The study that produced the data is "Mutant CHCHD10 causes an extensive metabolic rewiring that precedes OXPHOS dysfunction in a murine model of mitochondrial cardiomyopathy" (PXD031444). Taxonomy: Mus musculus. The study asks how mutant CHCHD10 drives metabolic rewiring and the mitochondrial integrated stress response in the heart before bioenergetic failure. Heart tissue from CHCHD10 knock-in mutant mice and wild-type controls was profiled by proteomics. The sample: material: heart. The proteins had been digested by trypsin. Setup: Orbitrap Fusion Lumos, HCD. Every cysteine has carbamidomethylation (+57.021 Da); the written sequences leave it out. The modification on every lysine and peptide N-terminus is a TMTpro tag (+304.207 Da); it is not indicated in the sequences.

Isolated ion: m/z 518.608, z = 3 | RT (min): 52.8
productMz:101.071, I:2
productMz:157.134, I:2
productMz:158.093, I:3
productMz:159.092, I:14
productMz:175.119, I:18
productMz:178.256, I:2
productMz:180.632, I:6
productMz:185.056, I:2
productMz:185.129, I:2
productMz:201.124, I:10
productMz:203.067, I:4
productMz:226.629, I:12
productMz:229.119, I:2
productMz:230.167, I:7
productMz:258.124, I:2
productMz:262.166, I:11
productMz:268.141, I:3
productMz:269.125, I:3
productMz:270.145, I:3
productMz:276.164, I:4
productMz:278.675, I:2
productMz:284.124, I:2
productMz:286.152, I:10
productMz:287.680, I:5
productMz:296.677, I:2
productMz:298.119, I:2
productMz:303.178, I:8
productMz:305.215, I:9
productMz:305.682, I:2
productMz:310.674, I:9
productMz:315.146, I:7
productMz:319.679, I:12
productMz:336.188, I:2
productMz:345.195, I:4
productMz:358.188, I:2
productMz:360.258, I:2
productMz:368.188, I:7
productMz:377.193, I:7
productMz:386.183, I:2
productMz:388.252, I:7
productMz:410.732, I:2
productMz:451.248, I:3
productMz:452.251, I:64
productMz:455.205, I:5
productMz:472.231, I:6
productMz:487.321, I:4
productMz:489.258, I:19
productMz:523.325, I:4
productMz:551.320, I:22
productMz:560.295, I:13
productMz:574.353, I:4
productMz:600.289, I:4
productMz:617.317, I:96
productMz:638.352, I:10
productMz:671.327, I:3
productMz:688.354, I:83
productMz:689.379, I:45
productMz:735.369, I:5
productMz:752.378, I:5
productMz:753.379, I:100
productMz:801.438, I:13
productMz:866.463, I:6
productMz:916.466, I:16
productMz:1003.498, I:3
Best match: M[+15.9949]VSDIAGAWQR
Probability: 0.99
Other contenders: none found
Mods: oxidation on M1 | Formula: C61[13C]7H109N17[15N]2O20S | Bonds covered: 10 of 10 | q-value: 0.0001 | Neutral mass: 1552.802 Da | Stretches of unproven order: none
Assignments:
productMz:101.071, I:2, ion:Q immonium
productMz:157.134, I:2, ion:internal IA-CO
productMz:158.093, I:3, ion:y1-NH3
productMz:159.092, I:14, ion:W immonium
productMz:175.119, I:18, ion:y1
productMz:178.256, I:2, ion:unassigned
productMz:180.632, I:6, ion:unassigned
productMz:185.056, I:2, ion:internal SD-H2O
productMz:185.129, I:2, ion:internal IA
productMz:201.124, I:10, ion:internal DI-CO
productMz:203.067, I:4, ion:internal SD
productMz:226.629, I:12, ion:unassigned
productMz:229.119, I:2, ion:internal DI
productMz:230.167, I:7, ion:unassigned
productMz:258.124, I:2, ion:internal AW
productMz:262.166, I:11, ion:unassigned
productMz:268.141, I:3, ion:unassigned
productMz:269.125, I:3, ion:unassigned
productMz:270.145, I:3, ion:unassigned
productMz:276.164, I:4, ion:unassigned
productMz:278.675, I:2, ion:unassigned
productMz:284.124, I:2, ion:unassigned
productMz:286.152, I:10, ion:y2-NH3
productMz:287.680, I:5, ion:unassigned
productMz:296.677, I:2, ion:unassigned
productMz:298.119, I:2, ion:unassigned
productMz:303.178, I:8, ion:y2
productMz:305.215, I:9, ion:whole tag
productMz:305.682, I:2, ion:unassigned
productMz:310.674, I:9, ion:unassigned
productMz:315.146, I:7, ion:internal WQ
productMz:319.679, I:12, ion:unassigned
productMz:336.188, I:2, ion:unassigned
productMz:345.195, I:4, ion:unassigned
productMz:358.188, I:2, ion:unassigned
productMz:360.258, I:2, ion:unassigned
productMz:368.188, I:7, ion:unassigned
productMz:377.193, I:7, ion:unassigned
productMz:386.183, I:2, ion:internal AWQ
productMz:388.252, I:7, ion:unassigned
productMz:410.732, I:2, ion:unassigned
productMz:451.248, I:3, ion:unassigned
productMz:452.251, I:64, ion:b1
productMz:455.205, I:5, ion:unassigned
productMz:472.231, I:6, ion:y3-NH3
productMz:487.321, I:4, ion:b2-CH4SO
productMz:489.258, I:19, ion:y3
productMz:523.325, I:4, ion:a2
productMz:551.320, I:22, ion:b2
productMz:560.295, I:13, ion:y4
productMz:574.353, I:4, ion:b3-CH4SO
productMz:600.289, I:4, ion:y5-NH3
productMz:617.317, I:96, ion:y5
productMz:638.352, I:10, ion:b3
productMz:671.327, I:3, ion:y6-NH3
productMz:688.354, I:83, ion:y6
productMz:689.379, I:45, ion:b4-CH4SO
productMz:735.369, I:5, ion:b4-H2O
productMz:752.378, I:5, ion:unassigned
productMz:753.379, I:100, ion:b4
productMz:801.438, I:13, ion:y7
productMz:866.463, I:6, ion:b5
productMz:916.466, I:16, ion:y8
productMz:1003.498, I:3, ion:y9